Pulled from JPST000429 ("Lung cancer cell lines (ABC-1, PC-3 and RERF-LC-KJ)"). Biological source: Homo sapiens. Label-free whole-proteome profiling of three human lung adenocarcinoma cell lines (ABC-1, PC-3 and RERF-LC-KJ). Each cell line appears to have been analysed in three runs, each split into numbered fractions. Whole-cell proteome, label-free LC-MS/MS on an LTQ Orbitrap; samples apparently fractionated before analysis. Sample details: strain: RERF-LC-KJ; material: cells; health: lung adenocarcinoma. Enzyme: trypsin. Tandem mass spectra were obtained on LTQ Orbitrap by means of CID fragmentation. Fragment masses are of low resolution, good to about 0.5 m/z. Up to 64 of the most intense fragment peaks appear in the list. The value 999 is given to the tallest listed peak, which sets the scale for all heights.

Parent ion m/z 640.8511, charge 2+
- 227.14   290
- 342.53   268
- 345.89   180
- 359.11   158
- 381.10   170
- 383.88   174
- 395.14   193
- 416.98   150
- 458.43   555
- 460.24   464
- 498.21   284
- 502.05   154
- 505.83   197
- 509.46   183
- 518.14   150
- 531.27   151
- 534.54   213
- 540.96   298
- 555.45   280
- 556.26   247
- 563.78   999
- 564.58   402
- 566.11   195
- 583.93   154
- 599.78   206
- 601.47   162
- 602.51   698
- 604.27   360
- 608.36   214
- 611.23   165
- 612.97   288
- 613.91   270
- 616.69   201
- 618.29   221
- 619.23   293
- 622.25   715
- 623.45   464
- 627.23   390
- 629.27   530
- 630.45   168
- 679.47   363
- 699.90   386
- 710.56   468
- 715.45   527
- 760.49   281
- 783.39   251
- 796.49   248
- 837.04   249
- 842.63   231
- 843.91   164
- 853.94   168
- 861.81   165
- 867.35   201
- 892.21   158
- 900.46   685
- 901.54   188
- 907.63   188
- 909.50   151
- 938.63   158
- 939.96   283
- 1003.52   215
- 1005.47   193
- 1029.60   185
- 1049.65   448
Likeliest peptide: PGPEGQLAATALR
Reliability: 99%
Modifications: none
Share of listed intensity explained: 26%
Backbone bonds with an ion: 8 of 12
Measured neutral mass: 1279.688 Da
Labelled peaks: 359.11 (y3) | 381.10 (b4) | 460.24 (y4) | 531.27 (y5) | 563.78 (y11++) | 566.11 (b6) | 602.51 (y6) | 679.47 (b7) | 715.45 (y7) | 900.46 (y9) | 901.54 (y9 13C) | 1029.60 (y10)